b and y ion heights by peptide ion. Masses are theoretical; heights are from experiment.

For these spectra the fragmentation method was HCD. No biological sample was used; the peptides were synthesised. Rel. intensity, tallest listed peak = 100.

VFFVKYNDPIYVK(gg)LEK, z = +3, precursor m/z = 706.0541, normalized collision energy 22
BEGIN PEAKS
147.113 : 8.00 (y1)
247.144 : 34.01 (b2)
276.155 : 5.00 (y2)
365.727 : 3.00 (y5^2)
389.239 : 5.00 (y3)
394.213 : 10.00 (b3)
447.258 : 23.00 (y6^2)
493.281 : 5.00 (b4)
507.258 : 9.00 (b8^2)
552.327 : 52.98 (y8^2)
555.785 : 41.99 (b9^2)
609.840 : 3.00 (y9^2)
612.327 : 12.00 (b10^2)
621.376 : 1.00 (b5)
631.377 : 18.01 (y4)
693.858 : 10.00 (b11^2)
730.446 : 30.00 (y5)
743.392 : 3.00 (b12^2)
748.393 : 3.00 (y11^2)
784.439 : 1.00 (b6)
812.441 : 12.00 (y12^2)
861.975 : 18.01 (y13^2)
893.509 : 89.01 (y6)
898.482 : 3.00 (b7)
921.003 : 2.00 (b14^2)
935.509 : 100.00 (y14^2)
985.525 : 5.00 (b15^2)
1006.593 : 8.00 (y7)
1009.043 : 18.99 (y15^2)
1013.509 : 39.99 (b8)
1103.646 : 9.00 (y8)
1110.562 : 8.00 (b9)
1223.646 : 17.00 (b10)
1332.716 : 1.00 (y10)
1386.709 : 3.00 (b11)
1485.778 : 2.00 (b12)
END PEAKS

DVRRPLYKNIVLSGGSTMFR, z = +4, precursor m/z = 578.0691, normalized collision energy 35
BEGIN PEAKS
175.119 : 79.98 (y1)
215.103 : 3.33 (b2)
264.156 : 8.33 (b4^2)
277.641 : 5.00 (y4^2)
321.157 : 3.33 (y5^2)
322.187 : 30.00 (y2)
369.224 : 1.67 (b6^2)
371.204 : 3.33 (b3)
381.552 : 6.67 (b9^3)
419.247 : 18.33 (b10^3)
421.695 : 5.00 (y8^2)
450.756 : 5.00 (b7^2)
452.270 : 11.66 (b11^3)
453.228 : 33.33 (y3)
478.237 : 1.67 (y9^2)
514.804 : 23.33 (b8^2)
518.975 : 1.67 (b13^3)
527.305 : 5.00 (b4)
554.276 : 35.01 (y4)
556.990 : 3.33 (b15^3)
571.825 : 60.01 (b9^2)
624.358 : 1.67 (b5)
628.367 : 53.32 (b10^2)
641.308 : 16.66 (y5)
677.901 : 60.01 (b11^2)
698.329 : 31.67 (y6)
734.443 : 21.67 (b12^2)
755.350 : 66.65 (y7)
777.959 : 6.67 (b13^2)
834.981 : 3.33 (b15^2)
842.383 : 100.00 (y8)
955.467 : 50.00 (y9)
END PEAKS

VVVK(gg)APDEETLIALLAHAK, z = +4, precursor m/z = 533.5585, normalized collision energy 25
BEGIN PEAKS
147.113 : 1.00 (y1)
199.144 : 35.01 (b2)
218.150 : 2.00 (y2)
270.169 : 1.00 (y5^2)
298.213 : 4.00 (b3)
306.197 : 2.00 (b5^2)
326.711 : 3.00 (y6^2)
355.209 : 4.00 (y3)
362.229 : 4.00 (y7^2)
418.771 : 5.00 (y8^2)
426.246 : 13.00 (y4)
475.313 : 3.00 (y9^2)
507.615 : 11.00 (y14^3)
525.837 : 4.00 (y10^2)
531.294 : 2.00 (y15^3)
539.330 : 16.00 (y5)
541.280 : 1.00 (b9^2)
590.358 : 2.00 (y11^2)
591.804 : 3.00 (b10^2)
611.388 : 6.00 (b5)
612.007 : 18.01 (y16^3)
645.030 : 100.00 (y17^3)
648.346 : 4.00 (b11^2)
652.414 : 17.00 (y6)
654.880 : 3.00 (y12^2)
678.053 : 14.00 (y18^3)
704.888 : 2.00 (b12^2)
712.393 : 3.00 (y13^2)
723.451 : 31.01 (y7)
740.406 : 1.00 (b13^2)
760.920 : 22.00 (y14^2)
796.438 : 16.00 (y15^2)
796.948 : 13.00 (b14^2)
836.535 : 15.00 (y8)
917.507 : 3.00 (y16^2)
949.619 : 3.00 (y9)
1050.667 : 2.00 (y10)
1182.600 : 1.00 (b10)
END PEAKS

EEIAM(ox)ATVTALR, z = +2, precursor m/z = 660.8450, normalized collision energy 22
BEGIN PEAKS
175.119 : 12.00 (y1)
259.092 : 56.01 (b2)
288.203 : 11.00 (y2)
359.240 : 18.01 (y3)
372.177 : 29.00 (b3)
439.742 : 14.00 (y8^2)
443.214 : 15.00 (b4)
460.288 : 49.00 (y4)
475.260 : 33.01 (y9^2)
531.802 : 56.01 (y10^2)
559.356 : 32.01 (y5)
590.249 : 15.00 (b5)
596.324 : 3.00 (y11^2)
660.404 : 72.02 (y6)
731.441 : 100.00 (y7)
762.334 : 5.00 (b7)
861.402 : 4.00 (b8)
878.476 : 68.99 (y8)
949.514 : 91.99 (y9)
962.450 : 2.00 (b9)
1033.487 : 1.00 (b10)
1062.598 : 22.00 (y10)
1146.571 : 2.00 (b11)
END PEAKS

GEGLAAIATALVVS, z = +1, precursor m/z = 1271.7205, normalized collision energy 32
BEGIN PEAKS
187.071 : 18.01 (b2)
205.118 : 5.00 (y2)
244.093 : 31.01 (b3)
357.177 : 15.00 (b4)
428.214 : 35.01 (b5)
499.251 : 100.00 (b6)
612.335 : 54.00 (b7)
683.372 : 42.99 (b8)
784.420 : 37.99 (b9)
855.457 : 37.99 (b10)
968.541 : 16.00 (b11)
END PEAKS

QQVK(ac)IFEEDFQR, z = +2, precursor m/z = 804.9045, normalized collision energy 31
BEGIN PEAKS
175.119 : 9.00 (y1)
257.124 : 18.01 (b2)
303.178 : 3.00 (y2)
356.193 : 28.00 (b3)
450.246 : 27.00 (y3)
526.298 : 4.00 (b4)
565.273 : 12.00 (y4)
627.312 : 2.00 (y9^2)
639.382 : 1.00 (b5)
694.315 : 17.00 (y5)
823.358 : 26.00 (y6)
970.427 : 100.00 (y7)
1083.510 : 64.99 (y8)
1253.616 : 42.99 (y9)
1352.684 : 32.01 (y10)
1480.743 : 1.00 (y11)
END PEAKS

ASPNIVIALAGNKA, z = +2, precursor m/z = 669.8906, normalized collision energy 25
BEGIN PEAKS
159.076 : 3.00 (b2)
218.150 : 1.00 (y2)
370.172 : 2.00 (b4)
389.214 : 5.00 (y4)
460.251 : 7.00 (y5)
483.256 : 9.00 (b5)
573.336 : 5.00 (y6)
582.325 : 9.00 (b6)
590.856 : 100.00 (y12^2)
625.367 : 2.00 (b13^2)
634.372 : 4.00 (y13^2)
644.373 : 11.00 (y7)
695.409 : 3.00 (b7)
757.457 : 15.00 (y8)
766.446 : 2.00 (b8)
856.525 : 21.00 (y9)
879.530 : 2.00 (b9)
969.609 : 5.00 (y10)
1083.652 : 3.00 (y11)
1180.705 : 4.00 (y12)
END PEAKS

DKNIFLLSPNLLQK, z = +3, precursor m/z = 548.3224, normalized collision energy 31
BEGIN PEAKS
147.113 : 8.00 (y1)
275.171 : 7.00 (y2)
356.721 : 60.01 (y6^2)
358.172 : 6.00 (b3)
366.208 : 4.00 (b6^2)
388.255 : 9.00 (y3)
400.237 : 23.00 (y7^2)
466.266 : 5.00 (b8^2)
471.256 : 15.00 (b4)
501.340 : 8.00 (y4)
615.382 : 15.00 (y5)
618.325 : 29.00 (b5)
712.435 : 100.00 (y6)
731.409 : 70.02 (b6)
799.467 : 60.99 (y7)
844.493 : 23.00 (b7)
912.551 : 17.00 (y8)
931.525 : 5.00 (b8)
1025.635 : 3.00 (y9)
END PEAKS